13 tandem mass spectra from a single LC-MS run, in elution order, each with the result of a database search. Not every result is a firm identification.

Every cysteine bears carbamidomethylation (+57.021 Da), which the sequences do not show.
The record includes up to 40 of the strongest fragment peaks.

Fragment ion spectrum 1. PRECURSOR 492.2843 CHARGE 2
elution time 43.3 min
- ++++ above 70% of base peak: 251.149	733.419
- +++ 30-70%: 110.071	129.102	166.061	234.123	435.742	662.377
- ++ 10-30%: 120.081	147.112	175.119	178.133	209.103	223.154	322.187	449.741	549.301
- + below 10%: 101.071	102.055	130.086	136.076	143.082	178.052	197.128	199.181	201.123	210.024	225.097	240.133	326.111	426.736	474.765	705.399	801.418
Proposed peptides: {"LHALTSVSR": "99%"}
Ions assigned: y7 = 733.419; b2 = 251.149; y8++ = 435.742; Imm-H = 110.071; y6 = 662.377; y1 = 175.119; a2 = 223.154; b3 = 322.187; HA internal = 209.103; y5 = 549.301; y8-H2O++ = 426.736

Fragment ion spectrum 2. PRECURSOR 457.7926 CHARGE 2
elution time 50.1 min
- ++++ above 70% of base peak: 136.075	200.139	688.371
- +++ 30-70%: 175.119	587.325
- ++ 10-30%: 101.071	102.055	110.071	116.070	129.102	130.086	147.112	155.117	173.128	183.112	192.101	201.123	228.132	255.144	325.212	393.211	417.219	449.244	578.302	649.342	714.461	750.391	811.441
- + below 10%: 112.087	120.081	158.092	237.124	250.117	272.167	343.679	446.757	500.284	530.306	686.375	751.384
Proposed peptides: {"SLAQKVLR": "50%"}
Ions assigned: y1 = 175.119; a2 = 173.128; b2-H2O = 183.112; y6 = 714.461; Imm-Q = 101.071; b2 = 201.123; y1-NH3 = 158.092; Imm-R-NH3 = 112.087
Likely interfering peptide: NLTGLNQR/2 at m/z 458.25, with b2 = 228.132; y3 = 417.219; y4 = 530.306; y5 = 587.325; y6 = 688.371

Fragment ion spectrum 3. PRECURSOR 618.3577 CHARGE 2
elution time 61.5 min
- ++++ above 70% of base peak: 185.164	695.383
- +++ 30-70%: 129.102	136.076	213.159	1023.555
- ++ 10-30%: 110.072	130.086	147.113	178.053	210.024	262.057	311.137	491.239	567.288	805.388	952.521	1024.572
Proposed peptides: {"VIAGSIPAGSVHK": "90%"}
Ions assigned: y7 = 695.383; a2 = 185.164; y1-H2O = 129.102; b2 = 213.159; y11 = 1023.555; Imm-H = 110.072; y1 = 147.113; y10 = 952.521; y1-NH3 = 130.086

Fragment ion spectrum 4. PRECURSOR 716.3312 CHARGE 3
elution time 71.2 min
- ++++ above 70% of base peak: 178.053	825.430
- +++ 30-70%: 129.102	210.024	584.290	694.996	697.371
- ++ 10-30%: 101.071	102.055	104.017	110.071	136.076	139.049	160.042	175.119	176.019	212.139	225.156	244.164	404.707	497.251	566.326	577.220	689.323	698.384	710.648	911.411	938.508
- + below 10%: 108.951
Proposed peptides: {"KM[Oxidation]EGDLNEM[Oxidation]EIQLSHANR": "90%"}
Ions assigned: y7 = 825.430; y5 = 584.290; y6 = 697.371; precursor-CH4SO+++ = 694.996; Imm-E = 102.055; Imm-H = 110.071; y8 = 938.508; precursor-NH3+++ = 710.648; y7-NH3++ = 404.707; y4 = 497.251; b5 = 577.220; y1 = 175.119; b2-CH4SO = 212.139; Imm-Q = 101.071

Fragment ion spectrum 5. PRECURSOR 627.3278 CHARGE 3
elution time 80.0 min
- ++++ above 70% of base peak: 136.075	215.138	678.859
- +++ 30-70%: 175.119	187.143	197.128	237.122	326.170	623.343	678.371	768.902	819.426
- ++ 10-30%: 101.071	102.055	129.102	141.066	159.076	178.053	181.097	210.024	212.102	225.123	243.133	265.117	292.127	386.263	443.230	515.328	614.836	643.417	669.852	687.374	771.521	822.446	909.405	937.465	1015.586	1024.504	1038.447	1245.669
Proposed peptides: {"ELTYQTEEDKKNLLR": "99%"}
Ions assigned: a2 = 215.138; y11-NH3++ = 678.859; Imm-Y = 136.075; y10++ = 623.343; y13++ = 819.426; TY-CO internal = 237.122; y1 = 175.119; y12++ = 768.902; y11-H2O++ = 678.371; b3-H2O = 326.170; y11++ = 687.374; b2-H2O = 225.123; y4 = 515.328; Imm-Q = 101.071; y5 = 643.417; b2 = 243.133; y6++ = 386.263; a1 = 102.055; y10 = 1245.669; y6 = 771.521; YQ internal = 292.127; TY internal = 265.117; y8 = 1015.586; y10-NH3++ = 614.836

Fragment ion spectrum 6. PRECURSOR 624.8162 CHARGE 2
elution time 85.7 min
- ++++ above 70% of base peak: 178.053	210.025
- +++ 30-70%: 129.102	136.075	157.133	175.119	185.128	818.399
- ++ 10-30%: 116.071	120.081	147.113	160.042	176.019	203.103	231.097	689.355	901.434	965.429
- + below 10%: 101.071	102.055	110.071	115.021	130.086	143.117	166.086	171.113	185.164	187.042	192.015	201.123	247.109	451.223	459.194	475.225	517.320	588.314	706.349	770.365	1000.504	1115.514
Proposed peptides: {"ALVM[Oxidation]ETLNEGR": "99%"}
Ions assigned: b2 = 185.128; a2 = 157.133; y7 = 818.399; y1 = 175.119; y6 = 689.355; y8-CH4SO = 901.434; y8 = 965.429; y5 = 588.314; Imm-E = 102.055; y9-CH4SO = 1000.504; y4 = 475.225

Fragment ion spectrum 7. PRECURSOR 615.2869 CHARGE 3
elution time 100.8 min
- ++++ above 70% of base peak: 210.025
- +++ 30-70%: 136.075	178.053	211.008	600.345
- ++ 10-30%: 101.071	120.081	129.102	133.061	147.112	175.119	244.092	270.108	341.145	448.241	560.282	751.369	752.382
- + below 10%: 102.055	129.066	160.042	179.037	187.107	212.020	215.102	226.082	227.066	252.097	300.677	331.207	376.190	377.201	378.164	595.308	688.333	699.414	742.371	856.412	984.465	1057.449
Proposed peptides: {"KDSGEYTFEVQNDVGR": "90%"}
Ions assigned: Imm-Y = 136.075; Imm-F = 120.081; y1 = 175.119; Imm-Q = 101.071; y5 = 560.282; y6 = 688.333; Imm-E = 102.055; b9 = 1057.449; y3 = 331.207

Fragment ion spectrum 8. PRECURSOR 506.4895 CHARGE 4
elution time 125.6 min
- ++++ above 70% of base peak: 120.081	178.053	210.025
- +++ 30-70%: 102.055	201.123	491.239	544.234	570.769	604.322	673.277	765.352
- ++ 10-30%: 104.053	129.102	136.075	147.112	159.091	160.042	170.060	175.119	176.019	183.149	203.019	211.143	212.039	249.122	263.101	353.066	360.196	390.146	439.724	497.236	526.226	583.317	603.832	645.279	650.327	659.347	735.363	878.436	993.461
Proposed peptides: {"EREEEPLFDIDSEMRK": "99%"}
Ions assigned: Imm-F = 120.081; b5 = 673.277; a1 = 102.055; b4 = 544.234; y9++ = 570.769; y6 = 765.352; Imm-M = 104.053; y5 = 650.327; y1-H2O = 129.102; y7++ = 439.724; y7 = 878.436; y8++ = 497.236; b4-H2O = 526.226; y1 = 147.112; a5 = 645.279; y8 = 993.461

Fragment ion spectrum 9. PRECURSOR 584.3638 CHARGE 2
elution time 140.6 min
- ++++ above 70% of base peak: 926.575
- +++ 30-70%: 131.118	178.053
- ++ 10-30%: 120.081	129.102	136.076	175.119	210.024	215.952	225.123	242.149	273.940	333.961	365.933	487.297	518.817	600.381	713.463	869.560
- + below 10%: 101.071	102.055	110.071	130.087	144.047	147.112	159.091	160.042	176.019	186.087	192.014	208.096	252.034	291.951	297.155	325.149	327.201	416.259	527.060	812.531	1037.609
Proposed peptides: {"LQGGVLLAQIR": "99%"}
Ions assigned: y9 = 926.575; y6 = 713.463; b2 = 242.149; y5 = 600.381; y4 = 487.297; y1 = 175.119; b2-NH3 = 225.123; y8 = 869.560; y10-NH3 = 1037.609; Imm-Q = 101.071; y3 = 416.259; GGVL internal = 327.201; QG internal = 186.087; y7 = 812.531

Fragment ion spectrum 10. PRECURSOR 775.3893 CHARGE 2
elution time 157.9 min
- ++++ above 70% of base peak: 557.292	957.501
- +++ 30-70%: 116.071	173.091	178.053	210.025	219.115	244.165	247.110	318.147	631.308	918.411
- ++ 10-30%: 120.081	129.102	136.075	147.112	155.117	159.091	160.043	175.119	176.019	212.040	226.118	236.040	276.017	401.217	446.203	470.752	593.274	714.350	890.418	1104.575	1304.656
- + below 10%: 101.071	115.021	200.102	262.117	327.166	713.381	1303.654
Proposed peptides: {"M[Oxidation]VAQFPFGVPSEPK": "99%"}
Ions assigned: y5 = 557.292; y9 = 957.501; a2 = 219.115; b2 = 247.110; b3 = 318.147; y2 = 244.165; b4 = 446.203; y10 = 1104.575; y1-H2O = 129.102; Imm-F = 120.081; b5 = 593.274; PFGV internal = 401.217; y12 iso1 = 1304.656; y1 = 147.112; y7 = 713.381; AQ internal = 200.102; y12 = 1303.654; Imm-Q = 101.071

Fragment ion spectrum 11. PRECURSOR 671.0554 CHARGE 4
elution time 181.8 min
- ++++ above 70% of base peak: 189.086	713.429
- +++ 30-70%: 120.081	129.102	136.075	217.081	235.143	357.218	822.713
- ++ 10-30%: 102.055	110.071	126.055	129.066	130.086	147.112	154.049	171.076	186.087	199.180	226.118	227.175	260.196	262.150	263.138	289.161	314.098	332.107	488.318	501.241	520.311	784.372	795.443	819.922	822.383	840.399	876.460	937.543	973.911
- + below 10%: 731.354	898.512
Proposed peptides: {"SEDSEYYKAFEEAAEHFQPYIK": "90%"}
Ions assigned: a2 = 189.086; Imm-Y = 136.075; b2 = 217.081; y1-H2O = 129.102; Imm-F = 120.081; y20+++ iso1 = 822.713; y1 = 147.112; y4 = 520.311; Imm-H = 110.071; b3 = 332.107; y1-NH3 = 130.086; Imm-E = 102.055; b3-H2O = 314.098; y20+++ = 822.383; y14++ = 840.399; y2 = 260.196; QP internal = 226.118; y6 = 795.443; y12++ = 731.354

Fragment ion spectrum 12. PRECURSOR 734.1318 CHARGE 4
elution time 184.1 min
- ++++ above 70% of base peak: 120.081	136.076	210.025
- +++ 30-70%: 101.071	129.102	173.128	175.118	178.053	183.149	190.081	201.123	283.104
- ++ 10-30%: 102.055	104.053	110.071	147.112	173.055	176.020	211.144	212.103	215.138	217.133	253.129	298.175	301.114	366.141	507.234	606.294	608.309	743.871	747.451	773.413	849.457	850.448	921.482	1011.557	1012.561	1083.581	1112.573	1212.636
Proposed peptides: {"DGQPLSLGPNIEIIHEGLDYYALHIR": "60%"}
Ions assigned: Imm-Y = 136.076; Imm-Q = 101.071; y1 = 175.118; b3-H2O = 283.104; b2 = 173.055; y15++ = 921.482; Imm-E = 102.055; b3 = 301.114; y12++ = 743.871; PLS internal = 298.175; y18++ = 1083.581; Imm-H = 110.071

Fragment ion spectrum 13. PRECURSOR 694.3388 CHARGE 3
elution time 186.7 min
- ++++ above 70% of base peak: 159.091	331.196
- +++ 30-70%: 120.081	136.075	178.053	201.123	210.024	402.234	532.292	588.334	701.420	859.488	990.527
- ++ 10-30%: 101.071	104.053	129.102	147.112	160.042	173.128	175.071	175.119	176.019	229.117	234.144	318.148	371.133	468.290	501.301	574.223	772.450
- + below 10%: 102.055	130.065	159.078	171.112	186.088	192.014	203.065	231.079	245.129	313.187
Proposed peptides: {"DSWNAGIM[Oxidation]TVMSALSVAPSK": "98%"}
Ions assigned: y3 = 331.196; Imm-W = 159.091; y6 = 588.334; y10 = 990.527; y4 = 402.234; y9 = 859.488; TV internal = 201.123; y7 = 701.420; Imm-M = 104.053; y1-H2O = 129.102; b3-H2O = 371.133; y1 = 147.112; TV-CO internal = 173.128; y8 = 772.450; y5 = 501.301; a2 = 175.071; b5 = 574.223; y2 = 234.144; GIM[Oxidation] internal = 318.148; GI internal = 171.112; b2 = 203.065; y3-H2O = 313.187; NA internal = 186.088

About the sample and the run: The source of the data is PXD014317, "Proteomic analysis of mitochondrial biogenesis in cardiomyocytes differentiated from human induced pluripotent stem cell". The study covers Homo sapiens and Mus musculus. The sample: material: iPSC-derived cardiomyocytes; time: day 105 of differentiation; extract: mitochondria-enriched protein extract. Peptides were generated by digestion with trypsin. The peptides were measured on Q Exactive.